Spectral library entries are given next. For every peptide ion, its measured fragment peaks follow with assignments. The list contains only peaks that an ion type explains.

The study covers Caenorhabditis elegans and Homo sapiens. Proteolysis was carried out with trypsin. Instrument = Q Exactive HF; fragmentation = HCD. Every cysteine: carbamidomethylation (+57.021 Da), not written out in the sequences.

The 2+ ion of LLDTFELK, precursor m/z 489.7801
74.061  3 = imm(T) | 84.045  5 = imm(E-H2O) | 84.081  8 = imm(K-NH3) | 86.097  100 = imm(L/I) | 102.055  5 = imm(E) |
120.081  27 = imm(F) | 129.102  16 = y(1)-H2O+ | 130.086  7 = y(1)-NH3+ | 147.113  17 = y(1)+ | 199.181  35 = a(2)+ |
201.124  14 = int. LD-CO | 217.082  2 = int. DT | 227.175  7 = b(2)+ | 229.119  7 = int. LD | 242.187  2 = y(2)-H2O+ |
249.122  4 = int. TF | 260.197  11 = y(2)+ | 277.117  7 = int. FE | 346.139  5 = int. DTF-H2O | 360.156  2 = int. TFE-H2O |
364.152  3 = int. DTF | 371.229  3 = y(3)-H2O+ | 378.168  2 = int. TFE | 389.241  2 = y(3)+ | 493.193  6 = int. DTFE |
536.308  2 = y(4)+ | 637.355  6 = y(5)+ | 752.382  13 = y(6)+ | 865.468  5 = y(7)+
Conf.: near certain